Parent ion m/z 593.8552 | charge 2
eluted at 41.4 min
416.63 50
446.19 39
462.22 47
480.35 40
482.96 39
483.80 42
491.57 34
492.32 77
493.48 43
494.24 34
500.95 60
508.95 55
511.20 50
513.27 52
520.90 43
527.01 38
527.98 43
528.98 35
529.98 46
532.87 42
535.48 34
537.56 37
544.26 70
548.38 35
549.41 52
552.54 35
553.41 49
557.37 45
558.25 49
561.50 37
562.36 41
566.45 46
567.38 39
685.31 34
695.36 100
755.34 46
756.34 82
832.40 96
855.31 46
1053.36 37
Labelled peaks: 492.32 b5, 508.95 y10^2, 511.20 y5, 544.26 y11^2, 695.36 y7, 832.40 y8
Likeliest peptide: VAALHLAHVGAK, 98%
Chemical formula: C54H91N17O13
Theoretical neutral mass: 1185.6982 Da
Error: -2.0 ppm
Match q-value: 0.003
Measured neutral mass: 1185.696 Da

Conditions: The study characterises the protein composition of extracellular polymeric substances (EPS) with extracellular vesicles secreted by promastigotes of the honeybee trypanosomatid parasite Lotmaria passim. EPS from late-log cultures was collected by ultracentrifugation and profiled by LC-MS/MS, and the protein list was compared with published vesicle proteomes of other trypanosomatids. The sample: organism: Lotmaria passim; material: extracellular polymeric substances with extracellular vesicles from promastigotes; time: late-log phase; extract: 100,000 x g ultracentrifugation pellet, in-gel trypsin digest. Proteolytic enzyme: trypsin. The fragmentation method was CID, and the measurements were made on LTQ Orbitrap Velos. Fragment masses are of low resolution, good to about 0.5 m/z.